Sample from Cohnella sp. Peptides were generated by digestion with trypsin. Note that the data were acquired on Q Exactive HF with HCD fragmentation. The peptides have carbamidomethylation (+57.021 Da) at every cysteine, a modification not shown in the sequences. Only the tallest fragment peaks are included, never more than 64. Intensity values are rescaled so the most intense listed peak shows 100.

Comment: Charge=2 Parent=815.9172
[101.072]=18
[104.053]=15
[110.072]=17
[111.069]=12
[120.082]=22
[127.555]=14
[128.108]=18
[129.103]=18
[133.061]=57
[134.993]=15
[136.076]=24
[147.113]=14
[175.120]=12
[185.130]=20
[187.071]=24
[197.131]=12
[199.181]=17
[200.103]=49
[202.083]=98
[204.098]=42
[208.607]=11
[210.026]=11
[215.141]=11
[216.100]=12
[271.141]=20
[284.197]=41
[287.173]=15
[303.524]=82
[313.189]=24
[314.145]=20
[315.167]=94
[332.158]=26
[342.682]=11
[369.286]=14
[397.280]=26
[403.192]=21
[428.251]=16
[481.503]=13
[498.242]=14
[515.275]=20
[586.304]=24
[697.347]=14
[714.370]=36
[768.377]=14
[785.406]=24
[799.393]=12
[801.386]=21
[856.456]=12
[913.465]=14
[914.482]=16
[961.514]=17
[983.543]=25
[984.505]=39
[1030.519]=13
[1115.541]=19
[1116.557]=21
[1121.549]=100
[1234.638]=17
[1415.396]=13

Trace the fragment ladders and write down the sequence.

In neutral form, the 2+ precursor at m/z 815.9172 has a mass of 1629.820 Da.

y ions read from the C-terminal end; the starting point is water plus a proton (19.018):
y1 133.061: +114.043 = N
y2 204.098: +71.037 = A
y3 332.158: +128.060 = Q
y4 403.192: +71.034 = A
y ion 1116.557: +713.365 = an unassigned stretch
From the final y ion to the full peptide (MH+): 514.27 = an unassigned stretch

b ions: N-terminus first, starting mass one proton (1.007):
b2 202.083: +201.076 = a gap (could be N + S, in either order)
b3 315.167: +113.084 = L/I
b4 428.251: +113.084 = L/I
b5 515.275: +87.024 = S
b7 714.370: +199.095 = a gap (could be A + Q, in either order)
b8 785.406: +71.036 = A
b9 913.465: +128.059 = Q
b10 984.505: +71.040 = A
b11 1115.541: +131.036 = M

Between the cleavages of b 1115.541 and y 403.192, by the precursor mass: 113.10 = L/I

These singly charged ions give only part of the sequence: (201.076 Da)LLS(199.095 Da)AQAMLAQAN. L = Leu or Ile.

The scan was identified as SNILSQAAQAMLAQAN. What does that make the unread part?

SN accounts for the 201.076 gap (calc. 201.075).
QA accounts for the 199.095 gap (calc. 199.096).
Whole peptide: calculated 1629.814 Da, measured 1629.820.

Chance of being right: 99%
Annotation: {"immonium Q": 101.072, "immonium M": 104.053, "y1": 133.061, "y2-NH3": 187.071, "internal QA": 200.103, "b2": 202.083, "y2": 204.098, "internal SQ": 216.100, "internal QAA": 271.141, "a3": 287.173, "internal LAQ": 313.189, "y3-H2O": 314.145, "b3": 315.167, "y3": 332.158, "y4": 403.192, "b4": 428.251, "b5": 515.275, "b7-NH3": 697.347, "b7": 714.370, "b8-NH3": 768.377, "b8": 785.406, "b9": 913.465, "b10": 984.505, "b11": 1115.541, "y11": 1116.557}